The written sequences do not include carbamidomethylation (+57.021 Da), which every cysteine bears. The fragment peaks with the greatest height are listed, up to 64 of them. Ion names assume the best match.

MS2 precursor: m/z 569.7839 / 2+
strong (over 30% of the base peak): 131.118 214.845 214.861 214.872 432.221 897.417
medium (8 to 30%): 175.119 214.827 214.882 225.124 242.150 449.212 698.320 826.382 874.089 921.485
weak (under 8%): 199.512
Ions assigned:
175.119 → y1
432.221 → y4
698.320 → y6
826.382 → y7
897.417 → y8
449.212 → y8 2+
242.150 → b2
225.124 → b2-NH3
Candidates:
1) LQAQEHGAER: 0.99
Calculated mass: 1137.5527 Da | Precursor mass error: +0.5 ppm | Source protein: Rab GTPase-binding effector protein 2 (RABEP2, Q9H5N1) | Location: 432-441 | Protein's organism: Homo sapiens | Measured neutral mass: 1137.553 Da

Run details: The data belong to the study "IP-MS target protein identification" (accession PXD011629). Recorded for this sample: material: SDS-PAGE gel band of immunoprecipitate; treatment: immunoprecipitation with monoclonal antibody; extract: antibody pull-down, in-gel digest. Digestion enzyme: trypsin. Fragmentation method: HCD.